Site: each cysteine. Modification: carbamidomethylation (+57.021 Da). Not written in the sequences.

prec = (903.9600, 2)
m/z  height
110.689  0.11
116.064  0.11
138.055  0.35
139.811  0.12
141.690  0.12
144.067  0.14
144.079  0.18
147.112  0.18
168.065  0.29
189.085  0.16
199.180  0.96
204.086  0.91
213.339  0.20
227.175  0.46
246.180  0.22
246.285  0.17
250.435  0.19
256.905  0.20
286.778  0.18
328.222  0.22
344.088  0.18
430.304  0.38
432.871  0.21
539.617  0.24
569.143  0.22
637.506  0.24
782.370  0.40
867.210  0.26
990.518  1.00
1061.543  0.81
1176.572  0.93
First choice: LITSNTDASDGDSVALVK at M+1 90%
Modifications: none; Molecular formula: C75H128N20O31; Theoretical neutral mass: 1804.9054 Da; Taxon: Homo sapiens; Observed mass: 1805.905 Da (M+1 peak)
Peak labels: y1 (147.112) | internal-TS (189.085) | a2 (199.180) | b2 (227.175) | y2 (246.180) | b3 (328.222) | y4 (430.304) | y11 (1061.543) | y12 (1176.572)

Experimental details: Taxon: Homo sapiens. The protease here was trypsin. Spectra were acquired by HCD fragmentation.